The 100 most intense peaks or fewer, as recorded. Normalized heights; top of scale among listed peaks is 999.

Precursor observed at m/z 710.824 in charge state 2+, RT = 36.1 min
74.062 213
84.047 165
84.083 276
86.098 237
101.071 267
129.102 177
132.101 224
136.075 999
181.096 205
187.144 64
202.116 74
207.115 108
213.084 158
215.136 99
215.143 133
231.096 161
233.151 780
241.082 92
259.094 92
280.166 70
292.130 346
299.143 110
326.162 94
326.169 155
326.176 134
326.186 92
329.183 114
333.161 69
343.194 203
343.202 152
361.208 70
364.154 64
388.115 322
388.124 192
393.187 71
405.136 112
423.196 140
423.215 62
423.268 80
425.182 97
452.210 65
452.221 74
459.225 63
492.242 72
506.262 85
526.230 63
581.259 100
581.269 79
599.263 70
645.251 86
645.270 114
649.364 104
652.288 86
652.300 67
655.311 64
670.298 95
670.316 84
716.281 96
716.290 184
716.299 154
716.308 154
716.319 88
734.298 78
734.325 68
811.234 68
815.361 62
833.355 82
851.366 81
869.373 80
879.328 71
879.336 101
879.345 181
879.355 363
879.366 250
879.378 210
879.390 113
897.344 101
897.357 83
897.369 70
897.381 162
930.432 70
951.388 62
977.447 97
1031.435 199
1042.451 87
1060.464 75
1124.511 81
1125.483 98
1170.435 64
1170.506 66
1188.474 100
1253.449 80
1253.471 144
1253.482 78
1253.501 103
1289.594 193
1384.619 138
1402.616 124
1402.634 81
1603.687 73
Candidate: EEM[Oxidation]KEAYYQTL (0.99)
Modified residues: oxidation on M3
Elemental formula: C62H93N13O23S
Organism: Homo sapiens
Measured neutral mass: 1419.633 Da
Fragment matches: 86.098 -> imm. L/I | 101.071 -> imm. Q | 132.101 -> y1 | 136.075 -> imm. Y | 215.136 -> y2-H2O | 231.096 -> a2 | 233.151 -> y2 | 241.082 -> b2-H2O | 259.094 -> b2 | 329.183 -> KEA internal | 343.194 -> y3-H2O | 361.208 -> y3 | 388.115 -> b3-H2O | 492.242 -> KEAY internal | 506.262 -> y4-H2O | 526.230 -> AYYQ internal | 599.263 -> b5-CH4SO | 645.251 -> b5-H2O | 645.270 -> b10²⁺ | 670.316 -> y5-NH3 | 716.290 -> b6-H2O | 734.298 -> b6 | 869.373 -> a7 | 879.355 -> b7-H2O | 897.369 -> b7 | 1188.474 -> b9

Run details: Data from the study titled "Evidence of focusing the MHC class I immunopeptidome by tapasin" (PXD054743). The sample comes from Homo sapiens. Digestion protocol: none (no protease). Data acquired on TripleTOF 5600.